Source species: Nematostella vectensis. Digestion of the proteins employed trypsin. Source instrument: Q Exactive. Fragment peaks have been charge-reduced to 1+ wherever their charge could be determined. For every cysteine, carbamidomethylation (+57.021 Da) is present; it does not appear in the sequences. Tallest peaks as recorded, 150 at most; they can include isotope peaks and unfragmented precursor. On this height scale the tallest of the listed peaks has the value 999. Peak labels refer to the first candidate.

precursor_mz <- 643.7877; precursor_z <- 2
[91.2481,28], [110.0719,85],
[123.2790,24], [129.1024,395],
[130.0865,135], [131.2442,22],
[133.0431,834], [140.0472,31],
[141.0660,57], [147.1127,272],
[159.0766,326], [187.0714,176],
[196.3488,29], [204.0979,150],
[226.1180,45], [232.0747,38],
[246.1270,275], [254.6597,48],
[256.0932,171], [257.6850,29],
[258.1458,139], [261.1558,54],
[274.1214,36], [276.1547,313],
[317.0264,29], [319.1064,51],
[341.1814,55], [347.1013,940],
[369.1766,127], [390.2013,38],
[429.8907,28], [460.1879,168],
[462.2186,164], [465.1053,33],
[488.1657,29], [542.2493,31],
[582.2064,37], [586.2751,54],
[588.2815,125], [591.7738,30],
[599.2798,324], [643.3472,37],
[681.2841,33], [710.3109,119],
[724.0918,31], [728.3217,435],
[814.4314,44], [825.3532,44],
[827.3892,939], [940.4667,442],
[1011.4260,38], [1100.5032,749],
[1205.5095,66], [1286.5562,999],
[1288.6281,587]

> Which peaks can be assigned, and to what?
147.1127 -> y1; 276.1547 -> y2; 462.2186 -> y4; 599.2798 -> y5; 728.3217 -> y6; 827.3892 -> y7; 940.4667 -> y8; 1100.5032 -> y9; 586.2751 -> y10++; 187.0714 -> b2; 347.1013 -> b3; 460.1879 -> b4; 825.3532 -> b7; 1011.4260 -> b9; 129.1024 -> y1-H2O; 130.0865 -> y1-NH3; 258.1458 -> y2-H2O; 710.3109 -> y6-H2O; 542.2493 -> y9-NH3++; 159.0766 -> a2; 319.1064 -> a3; 232.0747 -> int. AC; 246.1270 -> int. CI-CO; 274.1214 -> int. CI; 110.0719 -> immonium H; 133.0431 -> immonium C(cam)

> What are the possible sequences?
- DACIVEHGEEK | very high

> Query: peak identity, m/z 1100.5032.
Peak at m/z 1100.5032, assigned y9: the last 9 residues (CIVEHGEEK), charge 1+.

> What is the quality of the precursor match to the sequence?
Computed m/z 643.7877, giving 0.0 ppm error.

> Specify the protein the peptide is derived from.
Cytochrome c oxidase copper chaperone (NEMVEDRAFT_v1g103835, A7S423), residues 35 to 45.

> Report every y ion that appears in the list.
y1, y2, y4, y5, y6, y7, y8, y9 and y10.